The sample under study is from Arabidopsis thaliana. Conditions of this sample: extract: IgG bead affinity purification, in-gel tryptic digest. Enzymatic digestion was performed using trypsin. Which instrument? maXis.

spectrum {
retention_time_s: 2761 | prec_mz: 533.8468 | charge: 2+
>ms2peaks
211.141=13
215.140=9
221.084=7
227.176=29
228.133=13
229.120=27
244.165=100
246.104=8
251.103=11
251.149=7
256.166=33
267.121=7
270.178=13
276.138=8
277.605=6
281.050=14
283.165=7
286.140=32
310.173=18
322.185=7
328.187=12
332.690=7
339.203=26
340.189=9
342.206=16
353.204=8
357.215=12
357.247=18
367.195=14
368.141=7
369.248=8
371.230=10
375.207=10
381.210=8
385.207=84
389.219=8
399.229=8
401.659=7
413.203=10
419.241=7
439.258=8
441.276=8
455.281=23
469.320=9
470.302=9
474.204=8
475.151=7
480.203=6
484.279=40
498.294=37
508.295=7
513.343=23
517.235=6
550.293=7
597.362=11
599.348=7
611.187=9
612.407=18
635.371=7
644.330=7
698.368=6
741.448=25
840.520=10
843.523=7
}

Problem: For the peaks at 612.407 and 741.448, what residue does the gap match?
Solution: The difference is 129.041, which corresponds to glutamate (E), residue mass 129.043.

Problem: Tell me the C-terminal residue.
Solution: Lysine, K.

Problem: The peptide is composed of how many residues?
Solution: It contains 10 residues.

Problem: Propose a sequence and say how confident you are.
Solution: ILVEVGVIPK (99%)

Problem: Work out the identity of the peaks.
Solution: b2 (227.176) | y2 (244.165) | internal VGV (256.166) | internal EVG (286.140) | internal VEV-H2O (310.173) | internal VEV (328.187) | y3 (357.247) | internal VGVI (369.248) | y7²⁺ (371.230) | internal VEVG (385.207) | b4 (455.281) | y5 (513.343) | y6 (612.407) | y7 (741.448) | y8 (840.520)

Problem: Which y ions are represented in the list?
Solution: y2, y3, y5, y6, y7 and y8.